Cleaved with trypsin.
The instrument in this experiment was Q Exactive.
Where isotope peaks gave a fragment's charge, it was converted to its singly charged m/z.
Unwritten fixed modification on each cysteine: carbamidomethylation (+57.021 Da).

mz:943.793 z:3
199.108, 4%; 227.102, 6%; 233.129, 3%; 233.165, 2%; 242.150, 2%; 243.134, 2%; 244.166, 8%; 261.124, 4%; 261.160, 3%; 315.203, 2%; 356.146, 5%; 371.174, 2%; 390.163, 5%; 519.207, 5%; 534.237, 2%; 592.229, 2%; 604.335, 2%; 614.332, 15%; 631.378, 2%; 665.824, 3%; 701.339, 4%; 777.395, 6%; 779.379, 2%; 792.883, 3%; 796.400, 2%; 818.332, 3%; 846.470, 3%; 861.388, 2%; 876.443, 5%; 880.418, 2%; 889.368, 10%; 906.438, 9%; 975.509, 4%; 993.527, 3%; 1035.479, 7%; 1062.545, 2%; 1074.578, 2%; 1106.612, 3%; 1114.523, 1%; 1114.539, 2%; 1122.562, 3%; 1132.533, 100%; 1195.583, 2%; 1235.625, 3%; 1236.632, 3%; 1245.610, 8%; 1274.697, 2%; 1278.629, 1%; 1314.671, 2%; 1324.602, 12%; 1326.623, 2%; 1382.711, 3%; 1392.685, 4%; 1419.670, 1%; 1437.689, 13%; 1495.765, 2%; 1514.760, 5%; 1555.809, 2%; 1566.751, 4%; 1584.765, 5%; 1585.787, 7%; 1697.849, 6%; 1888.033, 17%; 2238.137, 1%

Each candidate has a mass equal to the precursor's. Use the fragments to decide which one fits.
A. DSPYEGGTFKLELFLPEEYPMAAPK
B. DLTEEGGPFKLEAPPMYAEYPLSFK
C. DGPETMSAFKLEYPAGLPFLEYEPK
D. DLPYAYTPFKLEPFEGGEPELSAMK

Candidate A. Count of matched b and y ions: 17 for A, 0 for B, 1 for C and 1 for D.

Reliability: 99%
Ion assignments: PE-CO internal = 199.108; PE internal = 227.102; PY-CO internal = 233.129; LF-CO internal = 233.165; LE internal = 243.134; y2 = 244.166; PY internal = 261.124; LF internal = 261.160; y3 = 315.203; PEE internal = 356.146; PMAA internal = 371.174; PYE internal = 390.163; PEEY internal = 519.207; b5 = 592.229; y6 = 614.332; y7 = 777.395; b14 2+ = 792.883; y23 3+ = 876.443; y8 = 906.438; y9 = 1035.479; y18 2+ = 1062.545; y10-H2O = 1114.523; y10 = 1132.533; y11 = 1245.610; b12 = 1324.602; y12 = 1392.685; b13-H2O = 1419.670; b13 = 1437.689; b14-H2O = 1566.751; b14 = 1584.765; b15 = 1697.849; y20 = 2238.137